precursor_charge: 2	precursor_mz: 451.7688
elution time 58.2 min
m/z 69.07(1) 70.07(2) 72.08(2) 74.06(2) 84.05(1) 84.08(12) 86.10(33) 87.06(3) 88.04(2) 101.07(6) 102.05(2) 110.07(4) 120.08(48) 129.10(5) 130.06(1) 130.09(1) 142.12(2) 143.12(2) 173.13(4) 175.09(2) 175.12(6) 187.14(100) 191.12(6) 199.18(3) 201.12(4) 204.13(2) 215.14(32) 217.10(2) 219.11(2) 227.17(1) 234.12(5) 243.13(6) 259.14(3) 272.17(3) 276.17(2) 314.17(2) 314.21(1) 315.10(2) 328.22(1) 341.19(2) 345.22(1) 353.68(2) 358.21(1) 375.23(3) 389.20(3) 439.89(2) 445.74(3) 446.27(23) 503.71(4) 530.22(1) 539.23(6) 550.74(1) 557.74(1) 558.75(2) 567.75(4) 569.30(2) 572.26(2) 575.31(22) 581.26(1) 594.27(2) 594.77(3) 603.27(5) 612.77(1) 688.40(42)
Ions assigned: y1 (175.12), y2 (276.17), y3 (375.23), y4 (446.27), y5 (575.31), y6 (688.40), b2 (215.14), b3 (328.22), y2-NH3 (259.14), y3-NH3 (358.21), a1 (74.06), a2 (187.14), internal VT-CO (173.13), internal II-CO (199.18), internal VT (201.12), internal II (227.17), internal IE (243.13), internal IEA (314.17), Imm-V (72.08), Imm-E-H2O (84.05), Imm-L/I (86.10), Imm-E (102.05)
Candidates, best first:
  TIIEAVTR: very high
Precursor error: -0.3 ppm
Species: Bacillus atrophaeus
Observed mass: 901.523 Da
Stretches of unproven order: T1-I2

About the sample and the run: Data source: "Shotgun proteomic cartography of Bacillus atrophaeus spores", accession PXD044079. Derived from Bacillus atrophaeus ATCC 9372. The proteins underwent trypsin digestion. The experiment used Q Exactive HF as its mass spectrometer.